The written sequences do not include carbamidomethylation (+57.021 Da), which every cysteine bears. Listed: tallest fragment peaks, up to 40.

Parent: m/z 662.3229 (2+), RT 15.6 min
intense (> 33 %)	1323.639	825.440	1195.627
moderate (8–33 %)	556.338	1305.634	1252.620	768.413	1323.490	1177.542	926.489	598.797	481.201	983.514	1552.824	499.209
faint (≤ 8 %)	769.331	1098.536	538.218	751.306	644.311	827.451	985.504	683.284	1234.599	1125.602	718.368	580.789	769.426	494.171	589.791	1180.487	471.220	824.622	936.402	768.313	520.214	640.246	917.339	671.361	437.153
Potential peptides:
#1 AGPDGTGPDPAQLK [0.99]
Modified residues: none
Mass error: -11.6 ppm
Explained intensity: 64%
Bonds covered: 10 of 13
From protein: PhoD-like phosphatase domain-containing protein (PDIGIT_LOCUS5597, A0A9W4XTS9)
Protein positions: 319-332
Taxon: Periconia digitata
Neutral mass: 1322.631 Da
Explained peaks: 556.338: y5, 671.361: y6, 768.413: y7, 825.440: y8, 926.489: y9, 983.514: y10, 1098.536: y11, 1252.620: y13, 499.209: b6, 768.313: b9, 936.402: b11, 1177.542: b13, 589.791: y12-NH3++, 1234.599: y13-H2O, 481.201: b6-H2O, 538.218: b7-H2O, 471.220: a6, 1323.639: prec

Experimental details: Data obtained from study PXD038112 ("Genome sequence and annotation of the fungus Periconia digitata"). The sample material stems from Periconia digitata. The sample: strain: Y3 (CNCM I-4278); material: mycelium. Proteolysis: trypsin. Instrument: timsTOF Pro.